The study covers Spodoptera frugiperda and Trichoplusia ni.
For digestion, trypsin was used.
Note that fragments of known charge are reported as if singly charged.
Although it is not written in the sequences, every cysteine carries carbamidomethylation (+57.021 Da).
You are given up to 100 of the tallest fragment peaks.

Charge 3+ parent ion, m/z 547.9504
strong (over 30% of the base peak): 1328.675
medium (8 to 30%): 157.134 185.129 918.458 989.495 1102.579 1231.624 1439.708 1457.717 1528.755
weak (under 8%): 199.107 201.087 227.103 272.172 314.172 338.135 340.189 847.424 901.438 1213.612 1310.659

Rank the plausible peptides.
LAEPELAAATCSRPR
Estimated confidence: 99%

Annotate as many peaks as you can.
157.134 -> a2, 185.129 -> b2, 199.107 -> int(EP-CO), 201.087 -> int(AE), 227.103 -> int(EP), 272.172 -> y2, 314.172 -> b3, 340.189 -> int(PEL), 847.424 -> y7, 901.438 -> y8-NH3, 918.458 -> y8, 989.495 -> y9, 1102.579 -> y10, 1213.612 -> y11-H2O, 1231.624 -> y11, 1310.659 -> y12-H2O, 1328.675 -> y12, 1439.708 -> y13-H2O, 1457.717 -> y13, 1528.755 -> y14

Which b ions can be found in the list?
b2 and b3.

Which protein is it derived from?
ER membrane protein complex subunit 1 (LOC113496338, A0A7E5VSR4, Trichoplusia ni), residues 335 to 349.

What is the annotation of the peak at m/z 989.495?
The ion observed at m/z 989.495 is y9. It represents the last 9 residues (AAATCSRPR), charge 1+.